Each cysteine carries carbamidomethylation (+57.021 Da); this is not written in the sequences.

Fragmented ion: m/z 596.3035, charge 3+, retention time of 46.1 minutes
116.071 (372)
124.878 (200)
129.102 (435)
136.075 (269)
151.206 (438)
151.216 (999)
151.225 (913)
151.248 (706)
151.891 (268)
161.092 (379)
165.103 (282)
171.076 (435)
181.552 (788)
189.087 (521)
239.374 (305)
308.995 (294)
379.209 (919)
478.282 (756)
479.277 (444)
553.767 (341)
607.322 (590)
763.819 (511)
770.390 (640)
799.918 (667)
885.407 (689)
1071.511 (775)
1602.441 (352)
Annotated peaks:
ion	m/z
y3 +FGR	379.209
y4 +V	478.282
y5 +E	607.322
y6 +Y	770.390
y7 +D	885.407
y9 +SV	1071.511
y14++	799.918
b2 +ST	189.087
b2-H2O	171.076
a2	161.092
immonium Y	136.075
Possible sequences:
1. STAQSLKSVDYEVFGR: 90%
Molecular formula: C78H123N21O27 | Precursor error: -0.6 ppm | Explained intensity: 46% | Cleavages seen: 7 of 15 | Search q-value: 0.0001 | Source protein: Acylphosphatase-2 (ACYP2, P14621) | Order taken from the database: S1-T2, A3-K7, S8-V9, F14-R16

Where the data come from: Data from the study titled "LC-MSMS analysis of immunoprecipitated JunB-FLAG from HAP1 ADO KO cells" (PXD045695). Species of origin: Homo sapiens. Protease: trypsin. Tandem mass spectra were obtained on Orbitrap Eclipse by means of HCD fragmentation.